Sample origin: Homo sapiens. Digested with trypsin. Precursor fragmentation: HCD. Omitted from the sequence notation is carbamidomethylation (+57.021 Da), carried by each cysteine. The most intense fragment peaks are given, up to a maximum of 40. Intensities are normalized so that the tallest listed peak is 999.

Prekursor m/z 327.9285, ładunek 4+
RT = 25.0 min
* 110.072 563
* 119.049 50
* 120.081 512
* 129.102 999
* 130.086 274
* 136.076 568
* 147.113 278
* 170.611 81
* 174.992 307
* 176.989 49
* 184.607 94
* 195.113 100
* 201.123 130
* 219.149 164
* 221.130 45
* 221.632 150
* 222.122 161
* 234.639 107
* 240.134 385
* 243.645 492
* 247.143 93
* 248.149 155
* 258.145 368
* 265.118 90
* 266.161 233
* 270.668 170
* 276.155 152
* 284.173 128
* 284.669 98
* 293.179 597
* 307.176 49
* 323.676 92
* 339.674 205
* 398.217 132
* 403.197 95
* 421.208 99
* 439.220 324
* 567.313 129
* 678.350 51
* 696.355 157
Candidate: HKTFVEKYEK, 99%
Mods: none; Theoretical neutral mass: 1307.6874 Da; Cleavages seen: 7 of 9; Source protein: Hsp90 co-chaperone Cdc37 (CDC37, Q16543); Species: Homo sapiens
Assignments: 129.102 -> y1-18, 136.076 -> Imm-Y, 110.072 -> Imm-H, 120.081 -> Imm-F, 258.145 -> y2-18, 439.220 -> y3, 147.113 -> y1, 130.086 -> y1-17, 266.161 -> b2, 339.674 -> y5-18^2, 219.149 -> int(FV-28), 696.355 -> y5, 248.149 -> b2-18, 276.155 -> y2, 398.217 -> y6^2, 567.313 -> y4, 421.208 -> y3-18, 247.143 -> int(FV), 323.676 -> p-17^4, 678.350 -> y5-18, 307.176 -> b5^2